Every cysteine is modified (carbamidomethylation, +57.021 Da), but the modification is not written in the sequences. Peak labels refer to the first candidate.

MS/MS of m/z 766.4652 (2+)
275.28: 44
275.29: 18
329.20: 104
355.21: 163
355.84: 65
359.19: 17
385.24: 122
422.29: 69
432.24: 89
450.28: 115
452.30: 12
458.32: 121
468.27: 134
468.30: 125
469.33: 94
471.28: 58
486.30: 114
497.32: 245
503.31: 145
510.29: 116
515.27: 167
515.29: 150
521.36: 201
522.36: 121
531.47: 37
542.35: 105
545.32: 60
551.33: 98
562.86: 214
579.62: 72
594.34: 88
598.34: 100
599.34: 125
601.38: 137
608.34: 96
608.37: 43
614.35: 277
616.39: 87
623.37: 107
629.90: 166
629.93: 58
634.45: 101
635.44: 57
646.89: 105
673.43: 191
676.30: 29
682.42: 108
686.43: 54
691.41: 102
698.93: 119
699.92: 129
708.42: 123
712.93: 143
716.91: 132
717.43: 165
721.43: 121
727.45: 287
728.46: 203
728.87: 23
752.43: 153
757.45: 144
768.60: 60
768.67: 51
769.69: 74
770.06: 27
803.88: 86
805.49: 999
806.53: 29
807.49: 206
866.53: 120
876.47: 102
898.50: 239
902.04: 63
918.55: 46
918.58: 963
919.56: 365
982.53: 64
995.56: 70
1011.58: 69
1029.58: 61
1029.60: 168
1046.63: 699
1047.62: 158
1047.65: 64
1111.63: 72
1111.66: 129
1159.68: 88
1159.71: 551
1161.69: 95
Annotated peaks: {"b6": 614.35, "y11++": 629.90, "y12++": 673.43, "y13-NH3++": 708.42, "p-H2O++": 757.45, "y7": 805.49, "b9": 898.50, "y8": 918.58, "b10": 1011.58, "y9-NH3": 1029.60, "y9": 1046.63, "y10": 1159.71}
Hits:
* VSSVLQLGNIVFKK (prob. 99%)
PTMs: none; Formula: C71H122N18O19; Precursor error: +1.6 ppm; Share of listed intensity explained: 36%; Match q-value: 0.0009; Source protein: Myosin-11 (Myh11, O08638); Protein's organism: Mus musculus; Precursor neutral mass: 1530.916 Da

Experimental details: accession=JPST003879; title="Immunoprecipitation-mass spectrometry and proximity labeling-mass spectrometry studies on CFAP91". The sample material stems from Mus musculus. Sample details: method: nanoLC-MS/MS, timsTOF Pro. Digested with trypsin.